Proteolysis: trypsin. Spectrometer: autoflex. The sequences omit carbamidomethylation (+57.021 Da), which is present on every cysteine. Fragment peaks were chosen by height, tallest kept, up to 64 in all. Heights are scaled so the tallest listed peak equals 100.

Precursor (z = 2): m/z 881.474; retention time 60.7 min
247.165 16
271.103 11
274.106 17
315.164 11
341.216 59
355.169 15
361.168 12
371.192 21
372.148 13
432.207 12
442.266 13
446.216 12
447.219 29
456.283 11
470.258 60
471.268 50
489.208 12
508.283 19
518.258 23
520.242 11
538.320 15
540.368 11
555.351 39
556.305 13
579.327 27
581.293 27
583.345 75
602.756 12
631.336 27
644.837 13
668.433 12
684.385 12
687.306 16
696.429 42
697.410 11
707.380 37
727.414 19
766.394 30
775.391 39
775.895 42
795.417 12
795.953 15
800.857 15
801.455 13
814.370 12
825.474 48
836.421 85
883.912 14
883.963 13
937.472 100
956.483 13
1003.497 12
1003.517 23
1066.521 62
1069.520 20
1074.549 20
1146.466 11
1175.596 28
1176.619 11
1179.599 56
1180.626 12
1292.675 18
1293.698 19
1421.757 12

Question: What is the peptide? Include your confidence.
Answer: IVQELLETEQAYVAR
Match confidence: high, 99%
Also possible: nothing close

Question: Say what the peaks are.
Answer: 508.283 y4 | 579.327 y5 | 707.380 y6 | 836.421 y7 | 937.472 y8 | 1066.521 y9 | 1179.599 y10 | 1292.675 y11 | 775.391 y13²⁺ | 341.216 b3 | 470.258 b4 | 583.345 b5 | 696.429 b6 | 825.474 b7 | 581.293 y10-H2O²⁺ | 766.394 y13-H2O²⁺ | 442.266 a4 | 555.351 a5 | 668.433 a6 | 371.192 internal-QEL | 775.895 y13²⁺ 13C

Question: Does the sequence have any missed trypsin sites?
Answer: No, none.

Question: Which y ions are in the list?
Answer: y4, y5, y6, y7, y8, y9, y10, y11 and y13.

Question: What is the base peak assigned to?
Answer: The peak at m/z 937.472 is y8: the last 8 residues (TEQAYVAR), charge 1+.